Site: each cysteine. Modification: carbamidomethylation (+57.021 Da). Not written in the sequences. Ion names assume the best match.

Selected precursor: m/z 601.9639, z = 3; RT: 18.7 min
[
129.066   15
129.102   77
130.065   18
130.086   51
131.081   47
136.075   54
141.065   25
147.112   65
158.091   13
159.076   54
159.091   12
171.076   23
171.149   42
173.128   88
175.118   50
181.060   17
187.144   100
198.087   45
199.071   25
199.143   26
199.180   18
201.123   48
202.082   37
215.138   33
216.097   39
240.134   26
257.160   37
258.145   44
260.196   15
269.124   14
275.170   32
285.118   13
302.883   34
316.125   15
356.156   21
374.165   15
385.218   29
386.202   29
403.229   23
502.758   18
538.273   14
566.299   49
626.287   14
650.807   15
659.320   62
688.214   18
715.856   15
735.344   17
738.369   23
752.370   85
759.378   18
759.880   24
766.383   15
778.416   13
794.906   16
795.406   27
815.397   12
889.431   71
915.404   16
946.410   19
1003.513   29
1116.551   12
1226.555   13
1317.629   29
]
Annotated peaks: 147.11 = y1 +K; 275.17 = y2 +Q; 403.23 = y3 +Q; 752.37 = y5 +WY; 889.43 = y6 +H; 1116.55 = y8 +NL; 1317.63 = y10 +SN; 659.32 = y10²⁺; 715.86 = y11²⁺ +I; 759.38 = y12²⁺ +S; 159.08 = b2 +AS; 374.17 = b4 +QS; 129.10 = y1-H2O; 130.09 = y1-NH3; 257.16 = y2-H2O; 258.15 = y2-NH3; 385.22 = y3-H2O; 386.20 = y3-NH3; 735.34 = y5-NH3; 650.81 = y10-NH3²⁺; 141.07 = b2-H2O; 269.12 = b3-H2O; 356.16 = b4-H2O; 131.08 = a2; 173.13 = internal-SI-CO; 198.09 = internal-SQ-H2O; 201.12 = internal-SI; 202.08 = internal-SN; 216.10 = internal-SQ; 316.13 = internal-SNN; 136.08 = Y immonium; 159.09 = W immonium; 759.88 = y12²⁺ isotope
Proposed peptide: ASQSISNNLHWYQQK [almost certain]
Modified residues: none
Chemical formula: C79H118N24O25
Theoretical neutral mass: 1802.8700 Da
Mass error: -0.1 ppm
Matched intensity: 62%
Bonds covered: 10 of 14
Source protein: Immunoglobulin kappa chain variable 5-43 (Igkv5-43, A0A0B4J1J2)
Protein positions: 45-59
Observed mass: 1802.870 Da
Order taken from the database: A1-S2, S6-N7, N8-L9, W11-Y12

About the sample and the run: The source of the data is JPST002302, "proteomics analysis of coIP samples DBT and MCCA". The sample was taken from Mus musculus. Experimental condition: genotype: wild type; treatment: IgG control pull-down. Digestion protease: trypsin. MS/MS on Q Exactive, fragmentation by HCD.